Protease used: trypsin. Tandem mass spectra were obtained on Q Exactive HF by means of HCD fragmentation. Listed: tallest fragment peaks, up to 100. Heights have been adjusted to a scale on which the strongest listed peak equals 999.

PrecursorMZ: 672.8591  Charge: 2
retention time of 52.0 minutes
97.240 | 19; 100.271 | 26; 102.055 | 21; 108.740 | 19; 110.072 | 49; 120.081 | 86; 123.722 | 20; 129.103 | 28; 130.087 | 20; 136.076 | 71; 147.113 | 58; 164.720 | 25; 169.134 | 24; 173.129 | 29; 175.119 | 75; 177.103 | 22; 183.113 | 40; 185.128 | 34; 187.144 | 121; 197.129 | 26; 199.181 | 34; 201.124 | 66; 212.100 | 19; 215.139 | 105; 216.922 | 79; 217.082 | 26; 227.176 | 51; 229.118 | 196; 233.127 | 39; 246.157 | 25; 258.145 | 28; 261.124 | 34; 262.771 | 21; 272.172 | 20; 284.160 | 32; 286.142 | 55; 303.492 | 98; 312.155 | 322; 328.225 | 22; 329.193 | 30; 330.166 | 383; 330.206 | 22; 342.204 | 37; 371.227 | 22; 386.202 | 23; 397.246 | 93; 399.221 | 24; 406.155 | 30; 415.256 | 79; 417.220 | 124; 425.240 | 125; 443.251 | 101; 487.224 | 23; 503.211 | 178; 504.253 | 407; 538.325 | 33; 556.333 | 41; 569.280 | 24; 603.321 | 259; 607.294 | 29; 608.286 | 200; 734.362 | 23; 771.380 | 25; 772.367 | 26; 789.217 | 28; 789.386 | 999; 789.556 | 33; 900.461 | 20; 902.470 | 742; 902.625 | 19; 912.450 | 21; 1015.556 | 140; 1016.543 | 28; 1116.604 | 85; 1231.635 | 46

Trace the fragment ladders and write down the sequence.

With a charge of 2+, the precursor at m/z 672.8591 amounts to 1343.704 Da as a neutral molecule.

For the y series, read from the C-terminus and start from water plus a proton (19.018):
y1 175.119: +156.101 = R
y2 246.157: +71.038 = A
y4 417.220: +171.063 = tentatively G + N, order unknown
y5 504.253: +87.033 = S
y6 603.321: +99.068 = V
y? 789.386: +186.065 = tentatively W, or A + D, or E + G, order unknown
y? 902.470: +113.084 = L/I
y? 1015.556: +113.086 = L/I
y? 1116.604: +101.048 = T
y? 1231.635: +115.031 = D
What remains between the final y ion and the whole peptide (MH+)? 113.08 = L/I

Reading from the N-terminal end, the b series starts at a proton (1.007):
b2 229.118: +228.111 = tentatively D + L/I, or E + V, or M + P, order unknown
b3 330.166: +101.048 = T
b4 443.251: +113.085 = L/I
b5 556.333: +113.082 = L/I

These singly charged ions give only part of the sequence: LDTLL<gap 186.065>VS<gap 171.063>AR. I and L are not distinguished.

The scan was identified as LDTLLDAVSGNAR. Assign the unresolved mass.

The gap of 186.065 is DA, calculated 186.064.
The gap of 171.063 is GN, calculated 171.064.
Whole peptide: calculated 1343.704 Da, measured 1343.704.

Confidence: very high, 99%
Peak annotations: 175.119 -> y1 | 246.157 -> y2 | 417.220 -> y4 | 504.253 -> y5 | 603.321 -> y6 | 789.386 -> y8 | 902.470 -> y9 | 1015.556 -> y10 | 1116.604 -> y11 | 1231.635 -> y12 | 229.118 -> b2 | 330.166 -> b3 | 443.251 -> b4 | 556.333 -> b5 | 487.224 -> y5-NH3 | 771.380 -> y8-H2O | 312.155 -> b3-H2O | 425.240 -> b4-H2O | 538.325 -> b5-H2O | 201.124 -> a2 | 415.256 -> a4 | 187.144 -> int(TL-CO) | 197.129 -> int(TL-H2O) | 199.181 -> int(LL-CO) | 215.139 -> int(TL) | 217.082 -> int(DT) | 227.176 -> int(LL) | 258.145 -> int(AVS) | 286.142 -> int(DAV) | 328.225 -> int(TLL) | 342.204 -> int(LLD)